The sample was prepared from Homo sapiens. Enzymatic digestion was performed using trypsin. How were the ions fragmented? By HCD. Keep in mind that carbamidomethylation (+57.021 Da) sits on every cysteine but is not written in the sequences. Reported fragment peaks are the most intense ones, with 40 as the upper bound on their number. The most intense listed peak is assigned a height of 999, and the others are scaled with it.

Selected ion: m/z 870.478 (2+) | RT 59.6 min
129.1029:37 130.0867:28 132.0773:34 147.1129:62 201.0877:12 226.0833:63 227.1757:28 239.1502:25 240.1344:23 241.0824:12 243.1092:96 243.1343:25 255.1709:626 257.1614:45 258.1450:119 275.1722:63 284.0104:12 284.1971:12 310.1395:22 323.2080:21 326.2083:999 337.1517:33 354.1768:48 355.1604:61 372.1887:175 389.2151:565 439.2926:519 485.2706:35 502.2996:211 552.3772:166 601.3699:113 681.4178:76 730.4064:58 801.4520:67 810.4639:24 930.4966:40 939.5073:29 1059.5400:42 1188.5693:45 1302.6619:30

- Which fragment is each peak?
  y1-H2O 129.1029; y1-NH3 130.0867; y1 147.1129; internal EA 201.0877; a2 227.1757; internal NQ 243.1092; internal LE 243.1343; b2 255.1709; y2-H2O 257.1614; y2-NH3 258.1450; y2 275.1722; internal VAL 284.1971; b3 326.2083; y3-NH3 372.1887; y3 389.2151; b4 439.2926; y4-NH3 485.2706; y4 502.2996; b5 552.3772; y5 601.3699; b6 681.4178; y6 730.4064; y7 801.4520; b7 810.4639; y8 930.4966; b8 939.5073; y9 1059.5400; y10 1188.5693

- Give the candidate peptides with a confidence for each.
  (ac)-LVALLEEEAEVINQK, 99%

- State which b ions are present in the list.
  b2, b3, b4, b5, b6, b7 and b8.

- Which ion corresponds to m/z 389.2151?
  The ion y3 accounts for m/z 389.2151: the last 3 residues (NQK), charge 1+.

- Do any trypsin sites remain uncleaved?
  No.

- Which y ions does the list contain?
  y1, y2, y3, y4, y5, y6, y7, y8, y9 and y10.